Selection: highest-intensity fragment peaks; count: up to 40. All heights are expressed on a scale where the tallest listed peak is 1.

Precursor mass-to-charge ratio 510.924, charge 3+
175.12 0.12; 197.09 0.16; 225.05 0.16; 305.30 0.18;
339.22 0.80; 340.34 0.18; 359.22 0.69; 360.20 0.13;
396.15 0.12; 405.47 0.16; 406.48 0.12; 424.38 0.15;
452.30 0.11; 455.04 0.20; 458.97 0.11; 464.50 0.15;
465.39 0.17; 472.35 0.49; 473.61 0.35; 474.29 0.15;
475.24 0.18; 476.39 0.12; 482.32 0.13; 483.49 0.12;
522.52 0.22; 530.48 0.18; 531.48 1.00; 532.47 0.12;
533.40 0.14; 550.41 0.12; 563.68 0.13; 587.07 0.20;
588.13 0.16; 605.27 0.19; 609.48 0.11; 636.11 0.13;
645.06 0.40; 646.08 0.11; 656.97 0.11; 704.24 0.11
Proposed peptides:
1) ELNLDVSIHLPSR plus a calcium ion in place of two protons (+37.947 Da), site not determined: probable
Peaks accounted for:
| m/z | ion |
|---|---|
| 175.12 | y1 |
| 225.05 | b2-H2O |
| 305.30 | y5 2+ |
| 339.22 | b3-H2O |
| 359.22 | y3 |
| 360.20 | y3 13C |
| 405.47 | y7 2+ or b7 2+ |
| 452.30 | b4-H2O |
| 455.04 | y8 2+ |
| 472.35 | y4 |
| 530.48 | b9 2+ |
| 531.48 | y9 2+ |
| 587.07 | b10 2+ |
| 605.27 | b5-H2O |
| 609.48 | y5 |
| 645.06 | y11 2+ |

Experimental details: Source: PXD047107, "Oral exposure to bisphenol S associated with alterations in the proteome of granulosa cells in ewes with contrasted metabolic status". Organism: Ovis aries. The peptides result from digestion with trypsin. Analysis was carried out on LTQ Orbitrap Velos. Low-resolution MS/MS; allow 0.5 m/z on fragment masses.